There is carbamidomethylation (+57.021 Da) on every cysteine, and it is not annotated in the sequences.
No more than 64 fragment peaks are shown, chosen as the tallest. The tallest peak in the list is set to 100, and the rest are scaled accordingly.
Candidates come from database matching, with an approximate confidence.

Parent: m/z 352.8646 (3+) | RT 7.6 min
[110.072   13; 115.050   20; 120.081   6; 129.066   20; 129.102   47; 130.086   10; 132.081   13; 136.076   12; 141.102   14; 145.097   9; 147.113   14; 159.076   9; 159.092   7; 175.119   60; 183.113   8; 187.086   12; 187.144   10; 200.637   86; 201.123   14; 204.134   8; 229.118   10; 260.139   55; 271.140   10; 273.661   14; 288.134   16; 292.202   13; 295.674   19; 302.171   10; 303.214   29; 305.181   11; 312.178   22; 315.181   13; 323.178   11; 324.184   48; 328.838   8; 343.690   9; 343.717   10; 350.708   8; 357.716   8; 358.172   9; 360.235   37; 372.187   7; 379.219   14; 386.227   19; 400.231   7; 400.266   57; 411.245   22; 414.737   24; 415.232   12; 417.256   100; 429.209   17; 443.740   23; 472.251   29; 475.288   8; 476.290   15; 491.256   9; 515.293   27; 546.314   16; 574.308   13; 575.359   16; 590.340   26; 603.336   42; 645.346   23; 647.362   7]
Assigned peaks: 175.119 = y1 | 303.214 = y2 | 400.266 = y3 | 200.637 = y3(2+) | 515.293 = y4 | 379.219 = y5(2+) | 414.737 = y6(2+) | 472.251 = y7(2+) | 229.118 = b2 | 201.123 = a2 | 429.209 = int. DAK[GG]
Likeliest peptide: LDAK[GG]DPKR
Confidence in the match: 99%
Modified residues: a diglycine remnant of ubiquitin on K4
Chemical formula: C44H77N15O15
Theoretical neutral mass: 1055.5724 Da
Precursor mass error: -0.4 ppm
Share of listed intensity explained: 28%
Bond coverage: 7 of 7
Species: Phaffia rhodozyma
Measured neutral mass: 1055.572 Da
Order not shown by the fragments: none

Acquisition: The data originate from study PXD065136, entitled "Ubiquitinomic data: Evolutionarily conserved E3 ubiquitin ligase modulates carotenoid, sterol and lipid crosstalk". Sample species: Phaffia rhodozyma. Sample details: strain: CBS 6938; genotype: wild type; material: cells; time: 12 h culture; extract: K-ε-GG ubiquitin remnant peptide enrichment. Enzyme: trypsin. How were the spectra acquired? On Q Exactive HF-X, using HCD.